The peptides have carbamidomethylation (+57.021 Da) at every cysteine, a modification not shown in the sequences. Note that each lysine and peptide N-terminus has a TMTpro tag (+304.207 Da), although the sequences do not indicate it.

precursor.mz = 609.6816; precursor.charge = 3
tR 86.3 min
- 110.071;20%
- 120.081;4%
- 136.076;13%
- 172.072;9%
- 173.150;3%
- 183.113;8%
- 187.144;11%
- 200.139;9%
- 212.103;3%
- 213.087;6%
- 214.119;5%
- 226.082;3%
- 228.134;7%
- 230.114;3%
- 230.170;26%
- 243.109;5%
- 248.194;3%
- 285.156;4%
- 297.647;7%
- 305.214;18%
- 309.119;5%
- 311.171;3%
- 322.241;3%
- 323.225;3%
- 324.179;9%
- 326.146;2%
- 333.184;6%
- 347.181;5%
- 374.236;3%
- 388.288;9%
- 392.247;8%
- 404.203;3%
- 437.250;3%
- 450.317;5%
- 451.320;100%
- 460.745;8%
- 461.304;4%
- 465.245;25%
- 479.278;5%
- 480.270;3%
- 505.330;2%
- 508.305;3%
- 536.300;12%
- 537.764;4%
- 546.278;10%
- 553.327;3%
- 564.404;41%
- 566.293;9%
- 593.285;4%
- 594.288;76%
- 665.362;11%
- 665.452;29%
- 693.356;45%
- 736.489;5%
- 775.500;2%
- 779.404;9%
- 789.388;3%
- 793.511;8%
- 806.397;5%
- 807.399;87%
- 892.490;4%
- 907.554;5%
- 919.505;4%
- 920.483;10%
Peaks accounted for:
451.320  y1 +K
564.404  y2 +L
665.452  y3 +T
736.489  y4 +A
793.511  y5 +G
907.554  y6 +N
465.245  b1 +C
594.288  b2 +E
693.356  b3 +V
807.399  b4 +N
920.483  b5 +I
775.500  y5-H2O
789.388  b4-H2O
437.250  a1
566.293  a2
665.362  a3
779.404  a4
892.490  a5
172.072  internal NG
200.139  internal NI-CO
212.103  internal GAT-H2O
214.119  internal VN
228.134  internal NI
230.114  internal GAT
243.109  internal NGA
285.156  internal ING
305.214  cleaved tag
Candidate peptides:
1. CEVNINGATLK [99%]
PTMs: only the fixed ones
Calculated mass: 1826.0217 Da
Precursor error: +0.7 ppm
Matched intensity: 69%
Observed mass: 1826.023 Da
Order taken from the database: none

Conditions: Material from Homo sapiens was analysed. Enzymatic digestion was performed using trypsin. Acquired on Orbitrap Exploris 480 with HCD.